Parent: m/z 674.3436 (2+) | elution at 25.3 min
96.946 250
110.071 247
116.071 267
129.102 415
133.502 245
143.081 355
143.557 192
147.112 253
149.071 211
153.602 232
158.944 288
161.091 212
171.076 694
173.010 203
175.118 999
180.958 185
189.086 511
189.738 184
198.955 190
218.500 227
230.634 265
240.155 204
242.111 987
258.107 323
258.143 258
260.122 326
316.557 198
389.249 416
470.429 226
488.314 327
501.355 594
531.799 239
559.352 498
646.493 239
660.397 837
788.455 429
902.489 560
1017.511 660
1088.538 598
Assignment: STAADNQTAVTIR (99%)
PTMs: none | Formula: C54H94N18O22 | Monoisotopic mass: 1346.6790 Da | Precursor error: -4.7 ppm | Bonds covered: 10 of 12 | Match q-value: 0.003 | Source protein: Chaperone protein DnaK (dnaK, A0A0K2GDF1) | Residues: 422-434 | Species: Nitrospira moscoviensis | Measured neutral mass: 1346.673 Da | Specificity: one end was not made by the enzyme | Order not shown by the fragments: S1-T2, T11-I12
Peak annotations: 143.081 internal AA; 161.091 a2; 171.076 b2-H2O; 175.118 y1; 189.086 b2; 242.111 b3-H2O; 258.107 internal AAD; 260.122 b3; 389.249 y3; 488.314 y4; 559.352 y5; 660.397 y6; 788.455 y7; 902.489 y8; 1017.511 y9

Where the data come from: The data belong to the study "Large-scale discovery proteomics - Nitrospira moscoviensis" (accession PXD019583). In terms of species, the sample is from Nitrospira moscoviensis. The sample: run type: fraction series; strain: M-1; genome: NZ_CP011801.1; material: cells; medium: NOB mineral salts medium with nitrite; setting: membrane bioreactor, steady state; extract: soluble protein fraction, high pH reversed-phase fractionated; fraction: high pH fraction 2. The enzyme used for digestion was trypsin. Acquired on Q Exactive.